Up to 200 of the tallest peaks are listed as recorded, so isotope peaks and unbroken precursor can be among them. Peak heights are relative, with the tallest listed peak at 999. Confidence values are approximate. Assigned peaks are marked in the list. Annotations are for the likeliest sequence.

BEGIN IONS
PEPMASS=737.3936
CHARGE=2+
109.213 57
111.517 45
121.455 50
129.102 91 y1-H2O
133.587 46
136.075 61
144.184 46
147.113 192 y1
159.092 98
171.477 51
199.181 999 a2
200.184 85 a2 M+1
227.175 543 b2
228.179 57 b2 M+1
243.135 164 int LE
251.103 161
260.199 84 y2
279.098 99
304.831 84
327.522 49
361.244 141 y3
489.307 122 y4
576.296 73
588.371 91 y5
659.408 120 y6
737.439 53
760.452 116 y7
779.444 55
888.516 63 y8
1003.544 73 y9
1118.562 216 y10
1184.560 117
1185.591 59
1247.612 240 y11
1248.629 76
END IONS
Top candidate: ILEDDQTAVQTLK (confident)
Calculated mass: 1472.7722 Da | Precursor mass error: +0.3 ppm | Backbone bonds with an ion: 11 of 12 | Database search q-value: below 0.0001 | Species: Bacillus subtilis

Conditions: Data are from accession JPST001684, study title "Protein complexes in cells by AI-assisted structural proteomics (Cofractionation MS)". Species of origin: Bacillus subtilis subsp. subtilis str. 168. Recorded for this sample: strain: 168. The protease here was trypsin. Spectra were acquired on Q Exactive.